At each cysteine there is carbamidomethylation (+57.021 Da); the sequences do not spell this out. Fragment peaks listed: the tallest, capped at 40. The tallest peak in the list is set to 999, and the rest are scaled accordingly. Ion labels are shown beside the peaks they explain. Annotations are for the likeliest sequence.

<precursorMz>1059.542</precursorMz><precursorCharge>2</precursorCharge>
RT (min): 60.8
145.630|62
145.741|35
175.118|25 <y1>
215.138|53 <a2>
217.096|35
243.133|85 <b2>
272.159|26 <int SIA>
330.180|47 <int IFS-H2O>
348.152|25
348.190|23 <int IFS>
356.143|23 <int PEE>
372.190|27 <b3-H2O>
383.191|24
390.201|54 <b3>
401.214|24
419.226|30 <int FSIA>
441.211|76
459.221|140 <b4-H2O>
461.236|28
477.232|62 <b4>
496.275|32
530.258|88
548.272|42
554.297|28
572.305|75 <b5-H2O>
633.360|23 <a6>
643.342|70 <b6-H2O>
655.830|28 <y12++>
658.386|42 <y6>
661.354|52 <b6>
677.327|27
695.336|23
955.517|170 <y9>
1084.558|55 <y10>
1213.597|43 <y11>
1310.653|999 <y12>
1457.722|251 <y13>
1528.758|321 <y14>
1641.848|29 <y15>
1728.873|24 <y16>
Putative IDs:
1) EIFSIAFPEEPAEALAVER, very strong, 99%
PTMs: none | Theoretical neutral mass: 2117.0681 Da | Bonds covered: 11 of 18 | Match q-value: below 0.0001 | Protein: Lon protease homolog, mitochondrial (LONP1, A0A8C0P8W2) | Residues: 942-960 | Organism: Canis lupus | Residues the ladder does not order: E1-I2, P11-E13, A14-E18

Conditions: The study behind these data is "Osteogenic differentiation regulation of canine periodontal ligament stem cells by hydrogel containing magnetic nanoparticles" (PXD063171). The sample comes from Canis lupus lupus. Sample details: material: periodontal ligament stem cells. Protein cleavage by trypsin. The mass spectrometer used for acquisition was Q Exactive.